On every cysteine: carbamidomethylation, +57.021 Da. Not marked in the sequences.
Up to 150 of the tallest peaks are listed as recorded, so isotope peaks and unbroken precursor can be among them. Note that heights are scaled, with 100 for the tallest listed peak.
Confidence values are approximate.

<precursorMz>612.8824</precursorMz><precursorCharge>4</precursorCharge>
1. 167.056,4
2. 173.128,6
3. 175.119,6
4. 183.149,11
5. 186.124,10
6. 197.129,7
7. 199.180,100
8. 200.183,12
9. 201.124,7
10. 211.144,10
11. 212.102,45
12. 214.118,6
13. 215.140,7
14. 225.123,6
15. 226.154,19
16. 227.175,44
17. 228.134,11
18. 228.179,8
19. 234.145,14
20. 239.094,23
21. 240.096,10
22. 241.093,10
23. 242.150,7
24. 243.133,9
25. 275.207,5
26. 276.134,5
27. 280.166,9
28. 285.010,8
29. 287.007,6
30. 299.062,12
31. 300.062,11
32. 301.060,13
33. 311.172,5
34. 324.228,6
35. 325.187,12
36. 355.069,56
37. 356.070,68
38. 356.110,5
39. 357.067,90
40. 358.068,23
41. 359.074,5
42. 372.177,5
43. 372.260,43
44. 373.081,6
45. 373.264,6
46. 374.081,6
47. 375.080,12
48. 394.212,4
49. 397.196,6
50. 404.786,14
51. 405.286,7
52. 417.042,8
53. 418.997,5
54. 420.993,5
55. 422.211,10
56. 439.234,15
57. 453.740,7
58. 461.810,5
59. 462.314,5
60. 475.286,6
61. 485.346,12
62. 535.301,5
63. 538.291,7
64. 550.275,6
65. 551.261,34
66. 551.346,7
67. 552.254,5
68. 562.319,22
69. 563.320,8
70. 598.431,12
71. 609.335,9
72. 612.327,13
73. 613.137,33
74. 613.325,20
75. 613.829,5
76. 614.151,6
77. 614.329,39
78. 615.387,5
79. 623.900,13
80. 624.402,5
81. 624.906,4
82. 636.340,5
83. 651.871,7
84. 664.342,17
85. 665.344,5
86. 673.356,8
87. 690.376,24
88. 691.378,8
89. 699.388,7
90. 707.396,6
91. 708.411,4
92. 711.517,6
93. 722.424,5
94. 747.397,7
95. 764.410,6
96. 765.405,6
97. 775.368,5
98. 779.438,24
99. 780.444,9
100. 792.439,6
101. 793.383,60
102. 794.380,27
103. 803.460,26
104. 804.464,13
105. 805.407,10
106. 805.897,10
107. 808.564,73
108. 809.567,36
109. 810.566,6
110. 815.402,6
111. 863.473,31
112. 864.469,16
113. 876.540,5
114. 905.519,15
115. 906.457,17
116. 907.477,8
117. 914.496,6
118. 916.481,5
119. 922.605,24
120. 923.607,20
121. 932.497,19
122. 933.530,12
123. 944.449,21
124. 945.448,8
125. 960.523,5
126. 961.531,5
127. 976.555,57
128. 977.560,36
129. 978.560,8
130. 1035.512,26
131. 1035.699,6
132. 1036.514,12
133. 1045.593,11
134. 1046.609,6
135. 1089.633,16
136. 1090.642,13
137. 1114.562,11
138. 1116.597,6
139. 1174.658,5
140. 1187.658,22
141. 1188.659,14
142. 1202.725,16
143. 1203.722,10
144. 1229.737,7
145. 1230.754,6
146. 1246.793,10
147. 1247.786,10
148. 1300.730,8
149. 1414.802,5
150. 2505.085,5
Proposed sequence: LLAGVTIAHGGVLPNINPILLPKK
Est. probability: 0.90
Theoretical neutral mass: 2447.4992 Da
Mass error: +0.5 ppm
Share of listed intensity explained: 28%
Bond coverage: 12 of 23
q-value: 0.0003
Order not fixed by the main ion series: A3-H9, G10-V12, P14-N15
Assigned peaks: 275.207 (y2), 372.260 (y3), 485.346 (y4), 598.431 (y5), 711.517 (y6), 808.564 (y7), 404.786 (y7++), 922.605 (y8), 461.810 (y8++), 1035.699 (y9), 1246.793 (y11), 623.900 (y11++), 227.175 (b2), 876.540 (b9), 1089.633 (b12), 1202.725 (b13), 615.387 (y11-NH3++), 199.180 (a2), 214.118 (int. GGV), 228.134 (int. AGV), 242.150 (int. LAG), 324.228 (int. PIL), 325.187 (int. LPN), 439.234 (int. PNIN), 200.183 (a2 isotope), 228.179 (b2 isotope), 373.264 (y3 isotope), 405.286 (y7++ isotope), 462.314 (y8++ isotope), 624.402 (y11++ isotope), 624.906 (y11++ 2nd isotope), 809.567 (y7 isotope), 810.566 (y7 2nd isotope), 923.607 (y8 isotope), 1090.642 (b12 isotope), 1203.722 (b13 isotope), 1247.786 (y11 isotope)

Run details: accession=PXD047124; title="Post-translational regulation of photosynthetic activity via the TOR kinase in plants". Taxonomy: Nicotiana benthamiana. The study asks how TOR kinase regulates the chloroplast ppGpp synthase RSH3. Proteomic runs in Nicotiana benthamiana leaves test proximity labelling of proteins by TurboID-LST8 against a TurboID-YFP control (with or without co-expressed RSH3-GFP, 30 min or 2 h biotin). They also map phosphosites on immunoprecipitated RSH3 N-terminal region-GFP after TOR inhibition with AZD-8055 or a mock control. Conditions of this sample: material: leaf. The peptides result from digestion with trypsin. Fragmentation: HCD; instrument: Q Exactive.